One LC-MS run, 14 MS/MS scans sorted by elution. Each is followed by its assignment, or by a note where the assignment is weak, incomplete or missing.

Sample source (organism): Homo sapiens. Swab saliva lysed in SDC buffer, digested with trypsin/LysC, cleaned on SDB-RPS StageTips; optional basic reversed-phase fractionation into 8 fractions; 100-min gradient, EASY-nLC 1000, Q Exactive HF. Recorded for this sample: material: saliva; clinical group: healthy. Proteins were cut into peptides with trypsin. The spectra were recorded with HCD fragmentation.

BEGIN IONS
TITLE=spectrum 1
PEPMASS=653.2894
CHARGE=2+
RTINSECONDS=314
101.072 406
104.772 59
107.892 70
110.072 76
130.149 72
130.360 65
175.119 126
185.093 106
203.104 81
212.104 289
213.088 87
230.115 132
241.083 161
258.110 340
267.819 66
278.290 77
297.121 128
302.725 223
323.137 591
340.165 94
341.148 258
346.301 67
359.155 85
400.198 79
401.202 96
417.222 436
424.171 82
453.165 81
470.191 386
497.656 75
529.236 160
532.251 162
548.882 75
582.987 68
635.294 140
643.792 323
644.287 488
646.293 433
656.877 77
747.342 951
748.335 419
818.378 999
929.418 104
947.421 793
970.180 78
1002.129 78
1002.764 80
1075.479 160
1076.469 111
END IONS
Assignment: QTQ[Deamidated]EATNDQNR (confidence 0.85); else Q[Deamidated]TQEATNDQNR (confidence 0.10); else QTQEATNDQNR picked at isotope +1 (confidence 0.05)
Precursor neutral mass: 1304.564 Da
Fragment ions, taking the likeliest candidate:
175.119	y1
417.222	y3
532.251	y4
646.293	y5
747.342	y6
818.378	y7
947.421	y8
1076.469	y9
230.115	b2
359.155	b3
400.198	y3-17
929.418	y8-18
212.104	b2-18
213.088	b2-17
341.148	b3-18
470.191	b4-18
101.072	a1
644.287	parent-18^2+

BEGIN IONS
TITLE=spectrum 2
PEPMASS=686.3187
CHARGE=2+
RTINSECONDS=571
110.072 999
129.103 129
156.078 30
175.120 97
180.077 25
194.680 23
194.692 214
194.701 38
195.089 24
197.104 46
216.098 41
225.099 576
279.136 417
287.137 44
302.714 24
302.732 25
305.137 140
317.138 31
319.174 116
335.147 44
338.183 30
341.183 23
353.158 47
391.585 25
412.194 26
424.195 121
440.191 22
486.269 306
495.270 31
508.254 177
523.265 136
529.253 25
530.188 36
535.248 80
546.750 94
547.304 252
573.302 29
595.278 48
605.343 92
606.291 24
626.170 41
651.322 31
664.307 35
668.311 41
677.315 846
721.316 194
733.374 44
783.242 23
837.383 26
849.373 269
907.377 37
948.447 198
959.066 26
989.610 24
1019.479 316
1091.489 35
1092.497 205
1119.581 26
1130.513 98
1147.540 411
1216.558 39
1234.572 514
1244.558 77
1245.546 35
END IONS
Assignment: HSQAVQGQ[Deamidated]SEGSR (confidence 0.99)
Precursor neutral mass: 1370.623 Da
Fragment ions:
175.120	y1
319.174	y3
535.248	y5
721.316	y7
849.373	y8
948.447	y9
1019.479	y10
1147.540	y11
1234.572	y12
225.099	b2
353.158	b3
424.195	b4
523.265	b5
651.322	b6
837.383	b8
1130.513	y11-17
1216.558	y12-18
335.147	b3-18
197.104	a2
495.270	a5
677.315	parent-18^2+
216.098	internal-SQ
287.137	internal-SQA
110.072	immonium H

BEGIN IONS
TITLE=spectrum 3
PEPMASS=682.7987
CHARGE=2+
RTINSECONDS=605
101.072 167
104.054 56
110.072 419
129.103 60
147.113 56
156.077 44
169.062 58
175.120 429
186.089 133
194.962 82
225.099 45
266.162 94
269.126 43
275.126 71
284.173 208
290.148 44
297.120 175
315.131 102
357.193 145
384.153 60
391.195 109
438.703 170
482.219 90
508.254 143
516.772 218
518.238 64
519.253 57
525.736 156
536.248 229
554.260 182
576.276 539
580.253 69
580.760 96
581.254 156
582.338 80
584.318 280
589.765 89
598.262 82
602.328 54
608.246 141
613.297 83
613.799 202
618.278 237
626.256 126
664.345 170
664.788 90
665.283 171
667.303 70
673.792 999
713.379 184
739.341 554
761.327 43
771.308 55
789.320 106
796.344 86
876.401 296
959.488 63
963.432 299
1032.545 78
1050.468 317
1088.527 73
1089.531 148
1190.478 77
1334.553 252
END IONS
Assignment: Q[Deamidated]GQSSHYGQTDR (confidence 0.99)
Precursor neutral mass: 1363.583 Da
Fragment ions:
175.120	y1
290.148	y2
391.195	y3
519.253	y4
576.276	y5
739.341	y6
876.401	y7
438.703	y7^2+
963.432	y8
482.219	y8^2+
1050.468	y9
525.736	y9^2+
589.765	y10^2+
618.278	y11^2+
315.131	b3
626.256	b6
789.320	b7
1190.478	b11
580.760	y10-18^2+
581.254	y10-17^2+
169.062	b2-18
297.120	b3-18
384.153	b4-18
608.246	b6-18
771.308	b7-18
598.262	a6
761.327	a7
673.792	parent-18^2+
186.089	internal-GQ
225.099	internal-SH
101.072	immonium Q
110.072	immonium H

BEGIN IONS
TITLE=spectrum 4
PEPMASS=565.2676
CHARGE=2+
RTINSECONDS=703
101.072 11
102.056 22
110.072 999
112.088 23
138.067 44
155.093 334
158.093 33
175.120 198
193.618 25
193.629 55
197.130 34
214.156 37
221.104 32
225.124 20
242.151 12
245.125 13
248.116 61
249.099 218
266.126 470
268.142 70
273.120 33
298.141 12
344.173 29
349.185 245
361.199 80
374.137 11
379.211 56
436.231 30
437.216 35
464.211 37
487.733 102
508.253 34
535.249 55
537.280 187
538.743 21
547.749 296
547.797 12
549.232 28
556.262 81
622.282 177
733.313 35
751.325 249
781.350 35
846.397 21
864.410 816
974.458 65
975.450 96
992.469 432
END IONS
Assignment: HQLQ[Deamidated]SADSSR (confidence 0.99)
Precursor neutral mass: 1128.521 Da
Fragment ions:
175.120	y1
349.185	y3
464.211	y4
535.249	y5
622.282	y6
751.325	y7
864.410	y8
992.469	y9
266.126	b2
379.211	b3
508.253	b4
781.350	b7
158.093	y1-17
245.125	y2-17
733.313	y7-18
846.397	y8-18
974.458	y9-18
975.450	y9-17
487.733	y9-18^2+
248.116	b2-18
249.099	b2-17
361.199	b3-18
556.262	parent-18^2+
214.156	internal-QL-28
242.151	internal-QL
101.072	immonium Q
110.072	immonium H
112.088	immonium R-17

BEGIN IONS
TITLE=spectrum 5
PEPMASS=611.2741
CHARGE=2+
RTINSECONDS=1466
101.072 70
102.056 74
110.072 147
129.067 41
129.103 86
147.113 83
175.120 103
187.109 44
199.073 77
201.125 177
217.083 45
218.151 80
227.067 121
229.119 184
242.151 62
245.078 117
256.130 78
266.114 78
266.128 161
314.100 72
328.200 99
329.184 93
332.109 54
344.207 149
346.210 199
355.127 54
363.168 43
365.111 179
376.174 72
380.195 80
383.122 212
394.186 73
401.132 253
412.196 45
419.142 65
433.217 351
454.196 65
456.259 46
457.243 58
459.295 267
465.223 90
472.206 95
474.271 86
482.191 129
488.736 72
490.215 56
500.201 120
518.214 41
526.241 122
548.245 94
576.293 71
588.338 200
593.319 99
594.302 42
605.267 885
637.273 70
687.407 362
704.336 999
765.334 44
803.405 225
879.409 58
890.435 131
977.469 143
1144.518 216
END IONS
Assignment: Q[Deamidated]DSSVVGDSGNR (confidence 0.99)
Precursor neutral mass: 1220.534 Da
Fragment ions:
175.120	y1
433.217	y4
548.245	y5
605.267	y6
704.336	y7
803.405	y8
890.435	y9
977.469	y10
245.078	b2
332.109	b3
419.142	b4
518.214	b5
227.067	b2-18
314.100	b3-18
401.132	b4-18
500.201	b5-18
102.056	a1
217.083	a2
490.215	a5
187.109	internal-SV

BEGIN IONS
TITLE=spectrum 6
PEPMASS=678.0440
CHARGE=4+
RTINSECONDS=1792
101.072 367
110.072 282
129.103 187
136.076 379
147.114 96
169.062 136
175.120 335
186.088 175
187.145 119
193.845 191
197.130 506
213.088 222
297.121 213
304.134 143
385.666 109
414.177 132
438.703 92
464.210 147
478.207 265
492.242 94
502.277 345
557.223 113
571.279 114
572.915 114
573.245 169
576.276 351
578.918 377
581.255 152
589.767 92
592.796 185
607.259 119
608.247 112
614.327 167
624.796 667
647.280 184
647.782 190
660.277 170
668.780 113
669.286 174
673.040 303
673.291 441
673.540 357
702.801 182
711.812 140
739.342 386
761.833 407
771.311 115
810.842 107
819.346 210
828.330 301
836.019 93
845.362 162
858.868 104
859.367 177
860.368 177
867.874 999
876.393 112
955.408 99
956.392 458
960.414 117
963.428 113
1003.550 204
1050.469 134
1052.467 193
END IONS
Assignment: QGQSSHYGQTDRQGQSSHYGQTDR picked at isotope +1 (confidence 0.35); else QGQSSHYGQTDRQ[Deamidated]GQSSHYGQTDR (confidence 0.35); else QGQSSHYGQTDRQGQ[Deamidated]SSHYGQTDR (confidence 0.15); else QGQSSHYGQ[Deamidated]TDRQGQSSHYGQTDR (confidence 0.05)
Precursor neutral mass: 2708.147 Da (M+1 peak)
Fragment ions, taking the likeliest candidate:
175.120	y1
576.276	y5
739.342	y6
876.393	y7
438.703	y7^2+
963.428	y8
1050.469	y9
589.767	y10^2+
186.088	b2
845.362	b8
673.291	b12^2+
859.367	y7-17
581.255	y10-17^2+
169.062	b2-17
297.121	b3-17
607.259	b6-18
608.247	b6-17
304.134	b6-18^2+
771.311	b7-17
385.666	b7-18^2+
828.330	b8-17
414.177	b8-18^2+
955.408	b9-18
956.392	b9-17
478.207	b9-18^2+
101.072	a1
673.540	parent-17^4+
110.072	immonium H
136.076	immonium Y
860.368	y7-17 isotope

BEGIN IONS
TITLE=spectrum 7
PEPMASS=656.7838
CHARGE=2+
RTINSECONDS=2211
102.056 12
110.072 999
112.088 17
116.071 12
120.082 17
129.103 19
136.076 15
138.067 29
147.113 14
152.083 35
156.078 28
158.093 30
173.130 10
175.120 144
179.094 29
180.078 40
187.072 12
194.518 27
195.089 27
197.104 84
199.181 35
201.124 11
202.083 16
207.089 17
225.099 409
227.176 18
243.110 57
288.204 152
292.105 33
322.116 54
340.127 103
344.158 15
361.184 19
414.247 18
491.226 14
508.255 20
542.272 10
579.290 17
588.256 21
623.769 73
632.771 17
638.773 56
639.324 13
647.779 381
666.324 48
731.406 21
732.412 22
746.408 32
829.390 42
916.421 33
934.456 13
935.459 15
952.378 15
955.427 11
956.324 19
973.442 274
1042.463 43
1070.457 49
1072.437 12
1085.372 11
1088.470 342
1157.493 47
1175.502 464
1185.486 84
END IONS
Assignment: HSN[Deamidated]GSYSAFGER (confidence 0.99)
Precursor neutral mass: 1311.553 Da
Fragment ions:
175.120	y1
361.184	y3
508.255	y4
579.290	y5
666.324	y6
829.390	y7
916.421	y8
973.442	y9
1088.470	y10
1175.502	y11
588.256	y11^2+
225.099	b2
340.127	b3
952.378	b9
158.093	y1-17
344.158	y3-17
491.226	y4-17
955.427	y9-18
1070.457	y10-18
1157.493	y11-18
207.089	b2-18
322.116	b3-18
197.104	a2
647.779	parent-18^2+
187.072	internal-GE
102.056	immonium E
110.072	immonium H
112.088	immonium R-17
120.082	immonium F
136.076	immonium Y

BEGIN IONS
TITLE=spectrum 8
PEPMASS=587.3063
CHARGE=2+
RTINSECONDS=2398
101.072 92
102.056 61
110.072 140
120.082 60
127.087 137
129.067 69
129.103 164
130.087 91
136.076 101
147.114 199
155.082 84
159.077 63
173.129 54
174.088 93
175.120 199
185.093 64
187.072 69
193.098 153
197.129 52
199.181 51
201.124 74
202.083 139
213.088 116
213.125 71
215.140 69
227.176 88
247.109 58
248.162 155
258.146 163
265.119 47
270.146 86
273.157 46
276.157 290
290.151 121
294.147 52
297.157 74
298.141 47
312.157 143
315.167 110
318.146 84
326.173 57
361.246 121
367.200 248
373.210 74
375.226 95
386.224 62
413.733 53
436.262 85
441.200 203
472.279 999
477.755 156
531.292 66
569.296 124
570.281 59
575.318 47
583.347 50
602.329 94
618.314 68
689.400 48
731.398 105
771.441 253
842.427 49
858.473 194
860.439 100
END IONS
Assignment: NSLSPVQATQK picked at isotope +1 (confidence 0.85)
Precursor neutral mass: 1172.598 Da (M+1 peak)
Fragment ions:
147.114	y1
575.318	y5
771.441	y7
386.224	y7^2+
858.473	y8
202.083	b2
315.167	b3
129.103	y1-18
130.087	y1-17
258.146	y2-17
297.157	b3-18
298.141	b3-17
174.088	a2
101.072	immonium Q

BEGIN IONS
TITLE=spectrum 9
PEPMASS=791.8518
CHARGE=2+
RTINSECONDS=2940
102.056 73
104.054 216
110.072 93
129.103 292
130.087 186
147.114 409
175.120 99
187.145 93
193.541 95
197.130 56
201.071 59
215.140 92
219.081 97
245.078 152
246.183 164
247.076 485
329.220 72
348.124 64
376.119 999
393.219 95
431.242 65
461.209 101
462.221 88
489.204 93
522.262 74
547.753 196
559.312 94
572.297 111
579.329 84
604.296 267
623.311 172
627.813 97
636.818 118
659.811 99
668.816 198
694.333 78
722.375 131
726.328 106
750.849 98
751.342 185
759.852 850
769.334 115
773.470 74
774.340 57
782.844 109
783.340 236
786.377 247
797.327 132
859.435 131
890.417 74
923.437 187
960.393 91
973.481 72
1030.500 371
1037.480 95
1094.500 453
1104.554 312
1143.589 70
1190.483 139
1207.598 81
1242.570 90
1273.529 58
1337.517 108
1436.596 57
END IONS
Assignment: MDEIGNHYTEM[Oxidation]VK (confidence 0.99)
Precursor neutral mass: 1581.689 Da
Fragment ions:
147.114	y1
246.183	y2
393.219	y3
522.262	y4
623.311	y5
786.377	y6
923.437	y7
462.221	y7^2+
1037.480	y8
1094.500	y9
547.753	y9^2+
604.296	y10^2+
668.816	y11^2+
726.328	y12^2+
247.076	b2
376.119	b3
489.204	b4
797.327	b7
960.393	b8
1190.483	b10
1337.517	b11
1436.596	b12
129.103	y1-18
130.087	y1-17
329.220	y3-64
559.312	y5-64
722.375	y6-64
859.435	y7-64
973.481	y8-64
1030.500	y9-64
1143.589	y10-64
572.297	y10-64^2+
636.818	y11-64^2+
659.811	y11-18^2+
694.333	y12-64^2+
1273.529	b11-64
219.081	a2
348.124	a3
461.209	a4
769.334	a7
759.852	parent-64^2+
782.844	parent-18^2+
783.340	parent-17^2+
245.078	internal-DE
102.056	immonium E
104.054	immonium M
110.072	immonium H

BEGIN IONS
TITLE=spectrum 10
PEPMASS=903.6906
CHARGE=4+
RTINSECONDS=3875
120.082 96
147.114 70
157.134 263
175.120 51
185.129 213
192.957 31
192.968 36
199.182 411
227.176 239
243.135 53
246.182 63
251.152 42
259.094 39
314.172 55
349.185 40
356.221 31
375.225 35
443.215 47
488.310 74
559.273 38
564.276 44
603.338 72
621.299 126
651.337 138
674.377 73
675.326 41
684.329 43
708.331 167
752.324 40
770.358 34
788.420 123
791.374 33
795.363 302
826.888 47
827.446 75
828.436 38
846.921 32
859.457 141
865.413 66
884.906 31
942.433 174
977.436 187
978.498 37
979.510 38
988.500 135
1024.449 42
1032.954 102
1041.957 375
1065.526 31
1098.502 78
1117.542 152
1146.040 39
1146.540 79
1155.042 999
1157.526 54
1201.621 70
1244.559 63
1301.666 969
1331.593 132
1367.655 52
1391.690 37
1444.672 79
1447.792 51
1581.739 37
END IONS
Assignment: [Carbamyl]-LEQEIATYRRLLEGEDAHLSSSQFSSGSQSSR (confidence 0.99)
Precursor neutral mass: 3610.733 Da
Fragment ions:
175.120	y1
349.185	y3
564.276	y5
621.299	y6
708.331	y7
795.363	y8
942.433	y9
1157.526	y11
1244.559	y12
1331.593	y13
1444.672	y14
1581.739	y15
791.374	y15^2+
826.888	y16^2+
977.436	y19^2+
1041.957	y20^2+
1098.502	y21^2+
1155.042	y22^2+
770.358	y22^3+
1117.542	b30^3+
1032.954	y20-18^2+
1146.040	y22-18^2+
157.134	internal-IA-28
185.129	internal-IA
199.182	internal-LL-28
227.176	internal-LL
243.135	internal-EI
251.152	internal-HL
314.172	internal-EIA
356.221	internal-LLE
120.082	immonium F
1146.540	y22-18^2+ isotope

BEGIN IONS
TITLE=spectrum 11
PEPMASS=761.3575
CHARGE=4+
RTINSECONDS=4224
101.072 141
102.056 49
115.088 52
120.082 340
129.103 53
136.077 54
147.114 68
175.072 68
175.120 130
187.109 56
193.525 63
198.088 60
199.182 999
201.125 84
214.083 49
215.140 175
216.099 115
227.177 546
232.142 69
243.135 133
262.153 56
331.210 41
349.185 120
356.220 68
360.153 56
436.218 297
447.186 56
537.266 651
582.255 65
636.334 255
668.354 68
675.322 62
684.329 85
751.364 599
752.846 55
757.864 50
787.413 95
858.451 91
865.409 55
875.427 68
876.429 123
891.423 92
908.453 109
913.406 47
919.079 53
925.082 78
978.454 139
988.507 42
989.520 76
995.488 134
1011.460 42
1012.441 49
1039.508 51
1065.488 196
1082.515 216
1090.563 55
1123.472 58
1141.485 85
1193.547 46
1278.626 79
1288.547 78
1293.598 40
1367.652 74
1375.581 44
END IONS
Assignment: LLEGEDAHLSSSQFSSGSQSSR[Deamidated]DVTSSSR (confidence 0.99)
Precursor neutral mass: 3041.401 Da
Fragment ions:
175.120	y1
262.153	y2
349.185	y3
436.218	y4
537.266	y5
636.334	y6
751.364	y7
908.453	y8
995.488	y9
1082.515	y10
1193.547	y23^2+
227.177	b2
356.220	b3
865.409	b8
1367.652	b13
684.329	b13^2+
757.864	b14^2+
891.423	y8-17
978.454	y9-17
1065.488	y10-17
675.322	b13-18^2+
199.182	a2
175.072	internal-SS
198.088	internal-SQ-18
201.125	internal-LS
215.140	internal-LE-28
216.099	internal-SQ
243.135	internal-LE
360.153	internal-SR[Deamidated]D
447.186	internal-SSR[Deamidated]D
101.072	immonium Q
102.056	immonium E
120.082	immonium F

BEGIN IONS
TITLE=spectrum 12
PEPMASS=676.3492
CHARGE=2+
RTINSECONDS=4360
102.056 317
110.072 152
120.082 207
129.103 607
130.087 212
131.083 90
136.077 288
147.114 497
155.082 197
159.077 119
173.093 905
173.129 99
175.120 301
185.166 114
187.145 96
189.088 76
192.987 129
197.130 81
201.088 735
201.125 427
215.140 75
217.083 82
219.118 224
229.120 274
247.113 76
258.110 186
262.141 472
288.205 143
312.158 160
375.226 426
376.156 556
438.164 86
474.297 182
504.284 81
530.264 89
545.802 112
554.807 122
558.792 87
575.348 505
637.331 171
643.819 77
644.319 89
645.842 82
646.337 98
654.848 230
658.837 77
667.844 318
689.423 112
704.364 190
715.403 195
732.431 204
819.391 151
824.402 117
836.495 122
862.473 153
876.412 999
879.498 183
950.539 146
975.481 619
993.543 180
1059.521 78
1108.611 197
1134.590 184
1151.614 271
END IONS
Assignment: AEGTNFR[Deamidated]TVLDK (confidence 0.99)
Precursor neutral mass: 1350.684 Da
Fragment ions:
147.114	y1
262.141	y2
375.226	y3
474.297	y4
575.348	y5
732.431	y6
879.498	y7
993.543	y8
1151.614	y10
201.088	b2
258.110	b3
129.103	y1-18
130.087	y1-17
715.403	y6-17
862.473	y7-17
1134.590	y10-17
173.093	a2
667.844	parent-17^2+
131.083	internal-GT-28
159.077	internal-GT
173.129	internal-TV-28
201.125	internal-TV
229.120	internal-LD
102.056	immonium E
120.082	immonium F

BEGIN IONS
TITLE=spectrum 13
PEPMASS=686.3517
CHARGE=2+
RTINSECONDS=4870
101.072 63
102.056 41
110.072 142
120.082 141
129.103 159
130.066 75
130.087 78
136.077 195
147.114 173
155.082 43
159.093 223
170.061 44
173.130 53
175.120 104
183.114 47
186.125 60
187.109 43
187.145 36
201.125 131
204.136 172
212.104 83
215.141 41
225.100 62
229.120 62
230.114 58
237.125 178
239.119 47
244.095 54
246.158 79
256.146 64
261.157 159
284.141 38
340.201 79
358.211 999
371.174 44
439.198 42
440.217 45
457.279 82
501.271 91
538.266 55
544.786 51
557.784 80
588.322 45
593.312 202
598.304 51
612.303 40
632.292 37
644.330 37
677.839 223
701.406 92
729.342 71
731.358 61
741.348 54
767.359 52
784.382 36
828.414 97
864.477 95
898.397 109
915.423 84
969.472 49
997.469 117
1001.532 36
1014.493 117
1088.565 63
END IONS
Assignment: WPSHYLMVPGGK (confidence 0.99)
Precursor neutral mass: 1370.689 Da
Fragment ions:
147.114	y1
204.136	y2
261.157	y3
358.211	y4
457.279	y5
588.322	y6
701.406	y7
864.477	y8
1001.532	y9
501.271	y9^2+
1088.565	y10
544.786	y10^2+
593.312	y11^2+
284.141	b2
371.174	b3
784.382	b6
915.423	b7
1014.493	b8
129.103	y1-18
130.087	y1-17
186.125	y2-18
187.109	y2-17
340.201	y4-18
256.146	a2
677.839	parent-17^2+
155.082	internal-PG
212.104	internal-PGG
225.100	internal-SH
598.304	internal-PSHYL
729.342	internal-PSHYLM
110.072	immonium H
136.077	immonium Y
159.093	immonium W

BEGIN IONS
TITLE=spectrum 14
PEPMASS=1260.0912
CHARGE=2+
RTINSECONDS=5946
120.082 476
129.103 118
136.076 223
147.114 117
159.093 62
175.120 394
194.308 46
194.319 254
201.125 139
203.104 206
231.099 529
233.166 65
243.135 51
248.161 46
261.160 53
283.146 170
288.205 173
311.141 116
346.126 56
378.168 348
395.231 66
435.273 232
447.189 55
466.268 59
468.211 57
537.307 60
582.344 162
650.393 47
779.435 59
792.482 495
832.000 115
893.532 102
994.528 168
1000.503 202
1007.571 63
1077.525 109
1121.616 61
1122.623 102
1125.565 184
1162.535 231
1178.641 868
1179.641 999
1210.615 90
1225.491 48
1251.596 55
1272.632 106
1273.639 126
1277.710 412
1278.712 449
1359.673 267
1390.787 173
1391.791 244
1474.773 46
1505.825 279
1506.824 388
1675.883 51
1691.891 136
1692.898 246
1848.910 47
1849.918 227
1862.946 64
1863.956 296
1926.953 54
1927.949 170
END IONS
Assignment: FYTEDGN[Deamidated]WDLVGNNTPIFFIR (confidence 0.85)
Precursor neutral mass: 2518.168 Da
Fragment ions:
175.120	y1
288.205	y2
435.273	y3
582.344	y4
792.482	y6
893.532	y7
1007.571	y8
1121.616	y9
1178.641	y10
1277.710	y11
1390.787	y12
1505.825	y13
1691.891	y14
1863.956	y16
311.141	b2
283.146	a2
1251.596	parent-17^2+
203.104	internal-TE-28
231.099	internal-TE
233.166	internal-IF-28
261.160	internal-IF
346.126	internal-TED
120.082	immonium F
136.076	immonium Y
159.093	immonium W
1179.641	y10 isotope
1278.712	y11 isotope
1391.791	y12 isotope
1506.824	y13 isotope
1692.898	y14 isotope